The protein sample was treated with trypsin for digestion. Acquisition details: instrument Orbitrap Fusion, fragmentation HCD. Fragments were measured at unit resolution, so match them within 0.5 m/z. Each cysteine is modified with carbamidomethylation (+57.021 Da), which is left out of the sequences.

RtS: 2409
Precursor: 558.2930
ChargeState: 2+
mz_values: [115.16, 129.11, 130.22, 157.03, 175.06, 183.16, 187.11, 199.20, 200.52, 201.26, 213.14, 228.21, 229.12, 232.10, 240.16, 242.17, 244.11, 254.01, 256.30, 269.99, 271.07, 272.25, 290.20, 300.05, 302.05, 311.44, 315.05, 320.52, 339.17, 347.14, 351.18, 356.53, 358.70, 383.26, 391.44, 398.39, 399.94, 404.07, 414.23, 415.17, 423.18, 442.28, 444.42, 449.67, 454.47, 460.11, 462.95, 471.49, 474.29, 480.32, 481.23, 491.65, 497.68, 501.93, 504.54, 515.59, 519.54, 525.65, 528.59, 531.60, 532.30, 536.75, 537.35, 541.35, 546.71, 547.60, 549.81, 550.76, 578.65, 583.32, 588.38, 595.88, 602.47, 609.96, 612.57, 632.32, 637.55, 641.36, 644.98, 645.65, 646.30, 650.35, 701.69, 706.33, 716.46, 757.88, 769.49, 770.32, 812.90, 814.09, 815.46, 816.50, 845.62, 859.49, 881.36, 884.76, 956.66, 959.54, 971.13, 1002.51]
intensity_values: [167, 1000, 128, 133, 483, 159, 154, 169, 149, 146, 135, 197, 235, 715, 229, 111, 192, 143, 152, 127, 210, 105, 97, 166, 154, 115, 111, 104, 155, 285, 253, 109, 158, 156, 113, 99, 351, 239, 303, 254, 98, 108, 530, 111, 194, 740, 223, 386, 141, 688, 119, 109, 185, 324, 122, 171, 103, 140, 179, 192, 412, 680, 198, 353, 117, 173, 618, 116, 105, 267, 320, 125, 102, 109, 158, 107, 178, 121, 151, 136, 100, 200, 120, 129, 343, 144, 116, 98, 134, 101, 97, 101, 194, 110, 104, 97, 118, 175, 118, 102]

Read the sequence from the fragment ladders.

The 2+ precursor at m/z 558.2930 corresponds to a neutral mass of 1114.571 Da.

y series, C-terminal end first, starting from the mass of water plus a proton (19.018):
y1 175.06: +156.04 = R
y2 290.20: +115.14 = D
y3 404.07: +113.87 = N
y4 532.30: +128.23 = K/Q
y6 716.46: +184.16 = a gap that fits A + L/I, or P + S (order open)
y8 959.54: +243.08 = a gap that fits D + K/Q, or E + N, or G + W, or R + S (order open)
End of the y ladder to MH+: 156.04 = a gap that fits R, or G + V (order open)

The b ladder begins at 1.007 (a proton) and is read from the N-terminus:
b 157.03: +156.02 = a gap that fits R, or G + V (order open)
b 271.07: +114.04 = N
b 399.94: +128.87 = E

These singly charged ions give only part of the sequence: [156.02 Da]NE[184.16 Da](K/Q)NDR.

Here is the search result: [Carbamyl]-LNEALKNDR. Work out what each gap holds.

[Carbamyl]-L accounts for the 156.02 gap (calc. 156.090).
AL accounts for the 184.16 gap (calc. 184.121).
Calculated mass 1114.573 Da; observed 1114.571 Da.

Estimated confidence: high, 90%
Fragment ions: 175.06 [y1 +R], 290.20 [y2 +D], 404.07 [y3 +N], 532.30 [y4 +K], 716.46 [y6 +AL], 959.54 [y8 +NE], 480.32 [y8^2], 157.03 [b1 +[Carbamyl]-L], 271.07 [b2 +N], 399.94 [b3 +E], 254.01 [b2-NH3], 129.11 [a1]